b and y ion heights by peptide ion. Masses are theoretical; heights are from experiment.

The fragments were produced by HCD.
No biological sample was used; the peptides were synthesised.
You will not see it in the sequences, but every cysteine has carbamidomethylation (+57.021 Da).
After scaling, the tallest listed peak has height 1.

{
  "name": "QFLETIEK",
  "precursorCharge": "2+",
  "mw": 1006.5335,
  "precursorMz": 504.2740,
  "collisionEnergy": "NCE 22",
  "peak_mz": [147.113, 276.134, 276.155, 366.711, 389.239, 440.245, 490.287, 619.330, 732.414, 861.435, 879.482],
  "ab": [0.22, 0.13, 0.15, 0.38, 0.16, 0.05, 1.00, 0.89, 0.71, 0.02, 0.09],
  "ion": ["y1", "b2", "y2", "y6++", "y3", "y7++", "y4", "y5", "y6", "b7", "y7"]
}

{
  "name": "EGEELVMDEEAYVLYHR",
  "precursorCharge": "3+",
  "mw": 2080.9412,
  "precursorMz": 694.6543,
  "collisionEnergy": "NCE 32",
  "peak_mz": [175.119, 187.071, 312.178, 316.114, 445.157, 475.241, 558.241, 588.325, 590.293, 647.807, 687.394, 713.327, 762.861, 850.457, 921.494, 1050.537, 1179.579, 1294.606, 1425.647],
  "ab": [0.36, 0.25, 0.42, 0.30, 0.22, 0.71, 0.05, 1.00, 0.13, 0.27, 0.86, 0.63, 0.35, 0.87, 0.69, 0.35, 0.21, 0.45, 0.25],
  "ion": ["y1", "b2", "y2", "b3", "b4", "y3", "b5", "y4", "y9++", "y10++", "y5", "y11++", "y12++", "y6", "y7", "y8", "y9", "y10", "y11"]
}

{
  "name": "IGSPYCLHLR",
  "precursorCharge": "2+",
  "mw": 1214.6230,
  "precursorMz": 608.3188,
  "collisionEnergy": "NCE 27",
  "peak_mz": [171.113, 175.119, 258.145, 288.203, 349.692, 425.262, 431.224, 479.750, 523.266, 538.346, 551.777, 698.377, 861.440, 928.435, 958.493, 1041.519, 1045.525, 1102.546],
  "ab": [0.12, 0.06, 0.09, 0.06, 0.01, 0.09, 0.04, 1.00, 0.40, 0.08, 0.19, 0.18, 0.11, 0.02, 0.27, 0.02, 0.05, 0.12],
  "ion": ["b2", "y1", "b3", "y2", "y5++", "y3", "y6++", "y7++", "y8++", "y4", "y9++", "y5", "y6", "b8", "y7", "b9", "y8", "y9"]
}

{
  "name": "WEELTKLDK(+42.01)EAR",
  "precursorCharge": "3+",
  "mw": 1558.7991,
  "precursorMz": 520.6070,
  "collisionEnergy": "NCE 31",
  "peak_mz": [175.119, 246.156, 316.129, 375.199, 387.211, 445.172, 451.259, 501.783, 545.304, 558.325, 622.846, 660.331, 687.367, 773.415, 901.510, 1002.558, 1115.642],
  "ab": [0.10, 0.24, 0.14, 0.13, 0.06, 0.02, 0.31, 0.52, 0.30, 0.47, 0.99, 0.61, 1.00, 0.83, 0.26, 0.26, 0.05],
  "ion": ["y1", "y2", "b2", "y3", "y6++", "b3", "y7++", "y8++", "y4", "y9++", "y10++", "y5", "y11++", "y6", "y7", "y8", "y9"]
}

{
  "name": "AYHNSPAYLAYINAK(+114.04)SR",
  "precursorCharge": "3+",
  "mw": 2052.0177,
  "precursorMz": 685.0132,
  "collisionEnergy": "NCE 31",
  "peak_mz": [175.119, 235.108, 262.151, 345.188, 371.169, 372.167, 401.730, 452.701, 483.262, 486.210, 504.289, 509.243, 518.780, 544.762, 573.242, 575.326, 626.293, 670.294, 689.369, 741.331, 784.415, 802.453, 904.395, 965.516, 1017.479, 1036.553, 1088.516, 1149.637, 1251.579],
  "ab": [0.06, 0.05, 0.08, 0.02, 0.01, 0.05, 0.04, 0.18, 0.04, 0.06, 0.15, 0.28, 0.02, 0.16, 0.13, 0.27, 0.02, 0.05, 1.00, 0.31, 0.02, 0.57, 0.51, 0.52, 0.18, 0.37, 0.33, 0.05, 0.08],
  "ion": ["y1", "b2", "y2", "y5++", "b7++", "b3", "y6++", "b8++", "y7++", "b4", "y3", "b9++", "y8++", "b10++", "b5", "y4", "b11++", "b6", "y5", "b7", "y13++", "y6", "b8", "y7", "b9", "y8", "b10", "y9", "b11"]
}

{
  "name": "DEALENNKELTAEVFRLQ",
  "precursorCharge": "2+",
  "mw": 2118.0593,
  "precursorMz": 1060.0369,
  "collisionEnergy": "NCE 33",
  "peak_mz": [147.076, 245.077, 260.160, 316.114, 416.262, 429.198, 558.241, 563.330, 662.398, 667.377, 672.284, 724.399, 781.420, 786.326, 791.441, 845.942, 862.478, 902.484, 914.421, 930.460, 938.002, 963.526, 987.002, 1002.523, 1043.464, 1076.610, 1156.548, 1205.652, 1333.747, 1447.790],
  "ab": [0.05, 0.59, 0.05, 1.00, 0.11, 0.20, 0.08, 0.19, 0.20, 0.03, 0.03, 0.02, 0.07, 0.03, 0.14, 0.06, 0.22, 0.06, 0.01, 0.08, 0.08, 0.33, 0.03, 0.04, 0.08, 0.32, 0.03, 0.27, 0.07, 0.02],
  "ion": ["y1", "b2", "y2", "b3", "y3", "b4", "b5", "y4", "y5", "y11++", "b6", "y12++", "y13++", "b7", "y6", "y14++", "y7", "y15++", "b8", "b16++", "y16++", "y8", "b17++", "y17++", "b9", "y9", "b10", "y10", "y11", "y12"]
}

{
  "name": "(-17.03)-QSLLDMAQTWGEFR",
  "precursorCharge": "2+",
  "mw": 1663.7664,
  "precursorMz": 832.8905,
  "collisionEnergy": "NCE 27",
  "peak_mz": [175.119, 312.155, 322.187, 425.239, 451.230, 508.251, 540.266, 671.307, 677.316, 694.331, 742.344, 777.375, 795.378, 923.437, 971.450, 994.474, 1125.515, 1240.542, 1353.626],
  "ab": [0.10, 0.13, 0.22, 0.29, 0.10, 0.50, 1.00, 0.34, 0.02, 0.40, 0.20, 0.03, 0.55, 0.54, 0.17, 0.64, 0.32, 0.49, 0.02],
  "ion": ["y1", "b3", "y2", "b4", "y3", "y4", "b5", "b6", "y11++", "y5", "b7", "y13++", "y6", "y7", "b9", "y8", "y9", "y10", "y11"]
}

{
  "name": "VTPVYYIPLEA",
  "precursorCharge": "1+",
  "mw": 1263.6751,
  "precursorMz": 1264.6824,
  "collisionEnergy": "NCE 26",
  "peak_mz": [298.176, 397.245, 429.234, 542.318, 560.308, 723.371, 836.455, 933.508, 1046.592, 1064.566, 1175.635],
  "ab": [0.02, 0.04, 0.38, 0.12, 0.09, 0.54, 1.00, 0.03, 0.04, 0.05, 0.07],
  "ion": ["b3", "b4", "y4", "y5", "b5", "b6", "b7", "b8", "b9", "y9", "b10"]
}

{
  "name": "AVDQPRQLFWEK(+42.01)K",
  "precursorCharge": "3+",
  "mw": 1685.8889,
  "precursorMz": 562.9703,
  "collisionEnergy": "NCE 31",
  "peak_mz": [147.113, 171.113, 286.140, 317.218, 446.261, 632.340, 637.356, 701.385, 758.899, 779.409, 795.411, 808.433, 908.495, 1055.563, 1273.705, 1370.685],
  "ab": [0.10, 0.18, 0.05, 0.25, 0.07, 0.12, 0.38, 0.21, 1.00, 0.08, 0.02, 0.08, 0.04, 0.04, 0.02, 0.04],
  "ion": ["y1", "b2", "b3", "y2", "y3", "y4", "y9++", "y10++", "y11++", "y5", "b7", "y12++", "b8", "b9", "y9", "b11"]
}

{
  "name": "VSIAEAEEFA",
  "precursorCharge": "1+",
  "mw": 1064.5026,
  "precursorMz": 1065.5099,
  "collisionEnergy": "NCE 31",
  "peak_mz": [187.108, 237.123, 300.192, 371.229, 500.271, 571.309, 700.351, 829.394],
  "ab": [1.00, 0.85, 0.71, 1.00, 0.50, 0.59, 0.38, 0.47],
  "ion": ["b2", "y2", "b3", "b4", "b5", "b6", "b7", "b8"]
}

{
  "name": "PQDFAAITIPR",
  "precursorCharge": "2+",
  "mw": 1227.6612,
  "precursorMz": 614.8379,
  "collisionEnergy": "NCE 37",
  "peak_mz": [175.119, 226.119, 272.172, 341.146, 385.256, 486.303, 488.214, 599.388, 670.425, 741.462, 888.530, 1003.557, 1131.616],
  "ab": [0.19, 0.58, 0.42, 0.65, 0.16, 0.33, 0.11, 0.41, 0.64, 0.61, 0.66, 1.00, 0.34],
  "ion": ["y1", "b2", "y2", "b3", "y3", "y4", "b4", "y5", "y6", "y7", "y8", "y9", "y10"]
}

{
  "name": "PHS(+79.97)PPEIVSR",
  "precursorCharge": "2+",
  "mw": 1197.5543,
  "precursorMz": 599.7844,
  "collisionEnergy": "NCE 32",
  "peak_mz": [175.119, 235.119, 262.151, 361.219, 399.229, 402.117, 474.303, 551.258, 700.399, 797.452, 964.450],
  "ab": [0.06, 0.79, 0.03, 0.03, 0.05, 0.18, 0.05, 0.29, 0.08, 1.00, 0.11],
  "ion": ["y1", "b2", "y2", "y3", "y7++", "b3", "y4", "y9++", "y6", "y7", "y8"]
}

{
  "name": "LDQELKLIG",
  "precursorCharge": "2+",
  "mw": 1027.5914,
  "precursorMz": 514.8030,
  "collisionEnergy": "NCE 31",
  "peak_mz": [189.123, 229.118, 302.207, 357.177, 364.203, 400.747, 420.745, 430.302, 486.219, 543.386, 599.304, 672.429, 727.398, 800.488, 840.483, 915.515, 953.567],
  "ab": [0.29, 0.39, 0.03, 0.15, 0.03, 0.04, 0.06, 0.24, 0.34, 0.20, 0.28, 0.15, 0.45, 0.13, 1.00, 0.21, 0.01],
  "ion": ["y2", "b2", "y3", "b3", "b6++", "y7++", "b7++", "y4", "b4", "y5", "b5", "y6", "b6", "y7", "b7", "y8", "b8"]
}